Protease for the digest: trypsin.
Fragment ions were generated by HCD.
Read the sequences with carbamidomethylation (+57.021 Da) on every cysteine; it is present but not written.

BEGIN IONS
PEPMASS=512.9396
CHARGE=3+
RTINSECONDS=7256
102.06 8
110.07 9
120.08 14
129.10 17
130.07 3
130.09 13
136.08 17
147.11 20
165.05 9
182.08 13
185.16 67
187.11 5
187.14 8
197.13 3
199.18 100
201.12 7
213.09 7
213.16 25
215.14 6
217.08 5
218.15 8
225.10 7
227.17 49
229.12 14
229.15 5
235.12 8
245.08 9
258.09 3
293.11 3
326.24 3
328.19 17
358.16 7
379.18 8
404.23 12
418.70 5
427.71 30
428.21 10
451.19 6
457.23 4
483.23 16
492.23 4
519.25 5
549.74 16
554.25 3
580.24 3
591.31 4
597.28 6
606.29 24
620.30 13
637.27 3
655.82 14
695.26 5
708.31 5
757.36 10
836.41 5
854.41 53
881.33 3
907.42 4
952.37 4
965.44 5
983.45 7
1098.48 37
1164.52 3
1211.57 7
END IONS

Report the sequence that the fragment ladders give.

The precursor is at m/z 512.9396, its charge is 3+, and its neutral mass is 1535.797 Da.

y series read C-terminus first; origin at water plus a proton (19.018):
y1 147.11: +128.09 = K
y2 218.15: +71.04 = A
y3 404.23: +186.08 = W
y4 519.25: +115.02 = D
y5 620.30: +101.05 = T
y6 757.36: +137.06 = H
y7 854.41: +97.05 = P
y8 983.45: +129.04 = E
y9 1098.48: +115.03 = D
y10 1211.57: +113.09 = L/I
Gap between the last y ion and the whole peptide (MH+): 325.23 = a stretch of undetermined residues

The b ions, taken from the N-terminus, build up from a proton (1.007):
b2 227.17: +226.16 = perhaps L/I + L/I
b3 326.24: +99.07 = V

From these steps alone: [226.16]VLDEPHTDWAK. L is written for L/I.

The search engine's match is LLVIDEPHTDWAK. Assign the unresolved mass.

226.16 Da is LL, whose residues add up to 226.168.
Whole peptide: calculated 1535.798 Da, measured 1535.797.

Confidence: 0.99
Interpreted peaks: 102.06 -> imm E, 110.07 -> imm H, 129.10 -> y1-H2O, 130.09 -> y1-NH3, 147.11 -> y1, 185.16 -> int LV-CO, 199.18 -> a2, 201.12 -> y2-NH3, 213.16 -> int LV, 217.08 -> int TD, 218.15 -> y2, 227.17 -> b2, 229.12 -> int ID, 235.12 -> int PH, 245.08 -> int DE, 326.24 -> b3, 328.19 -> int VID, 358.16 -> int IDE, 379.18 -> y6++, 404.23 -> y3, 418.70 -> y7-H2O++, 427.71 -> y7++, 451.19 -> int PHTD, 457.23 -> int VIDE, 483.23 -> y8-H2O++, 492.23 -> y8++, 519.25 -> y4, 549.74 -> y9++, 597.28 -> y10-H2O++, 606.29 -> y10++, 620.30 -> y5, 637.27 -> int PHTDW, 655.82 -> y11++, 708.31 -> int PHTDWA, 757.36 -> y6, 836.41 -> y7-H2O, 854.41 -> y7, 965.44 -> y8-H2O, 983.45 -> y8, 1098.48 -> y9, 1211.57 -> y10